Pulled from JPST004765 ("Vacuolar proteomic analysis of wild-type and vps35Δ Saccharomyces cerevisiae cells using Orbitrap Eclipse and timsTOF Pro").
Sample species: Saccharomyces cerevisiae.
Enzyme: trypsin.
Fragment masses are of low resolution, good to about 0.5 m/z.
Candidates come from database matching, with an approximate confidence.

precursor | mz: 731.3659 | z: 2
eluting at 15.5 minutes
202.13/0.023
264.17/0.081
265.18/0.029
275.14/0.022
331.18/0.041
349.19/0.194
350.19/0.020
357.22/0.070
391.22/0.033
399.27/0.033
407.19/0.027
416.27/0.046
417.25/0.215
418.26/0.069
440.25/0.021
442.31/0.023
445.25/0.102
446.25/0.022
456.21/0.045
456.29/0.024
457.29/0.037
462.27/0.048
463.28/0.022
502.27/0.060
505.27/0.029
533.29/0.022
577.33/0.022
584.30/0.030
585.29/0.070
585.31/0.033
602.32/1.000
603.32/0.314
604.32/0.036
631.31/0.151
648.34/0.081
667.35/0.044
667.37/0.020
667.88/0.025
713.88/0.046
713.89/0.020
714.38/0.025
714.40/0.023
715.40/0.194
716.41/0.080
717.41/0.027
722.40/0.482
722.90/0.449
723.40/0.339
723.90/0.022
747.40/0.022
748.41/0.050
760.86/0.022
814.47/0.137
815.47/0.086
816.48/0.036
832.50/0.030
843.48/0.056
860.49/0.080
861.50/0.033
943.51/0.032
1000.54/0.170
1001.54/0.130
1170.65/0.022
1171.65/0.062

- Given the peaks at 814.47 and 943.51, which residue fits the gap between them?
  The two peaks differ by 129.04; this matches glutamate (E), residue mass 129.04.

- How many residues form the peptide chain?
  13 amino acid residues.

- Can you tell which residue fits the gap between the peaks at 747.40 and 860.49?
  That is a gap of 113.09, so it matches leucine or isoleucine (L/I) (residue mass 113.08).

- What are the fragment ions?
  * 264.17 = a2
* 275.14 = b2-NH3
* 331.18 = b3-H2O
* 349.19 = b3
* 350.19 = b3 13C
* 391.22 = y3
* 445.25 = b4-NH3
* 446.25 = b4-NH3 13C
* 462.27 = b4
* 502.27 = b5-NH3
* 505.27 = y4
* 584.30 = y5-H2O
* 585.29 = y5-NH3
* 602.32 = y5
* 603.32 = y5 13C
* 631.31 = b6-NH3
* 648.34 = b6
* 667.35 = y12 2+
* 715.40 = y6
* 716.41 = y6 13C
* 722.40 = precursor-H2O 2+
* 747.40 = b7
* 814.47 = y7
* 815.47 = y7 13C
* 832.50 = a8
* 843.48 = b8-NH3
* 860.49 = b8
* 861.50 = b8 13C
* 943.51 = y8
* 1000.54 = y9
* 1001.54 = y9 13C
* 1170.65 = y11

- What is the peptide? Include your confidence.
  - QYGIGEVIPNDEK (99%)

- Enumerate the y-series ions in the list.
  y3, y4, y5, y6, y7, y8, y9, y11 and y12.

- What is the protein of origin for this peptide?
  Iron transport multicopper oxidase FET5 (FET5, P43561), residues 591 to 603.

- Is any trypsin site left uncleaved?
  No.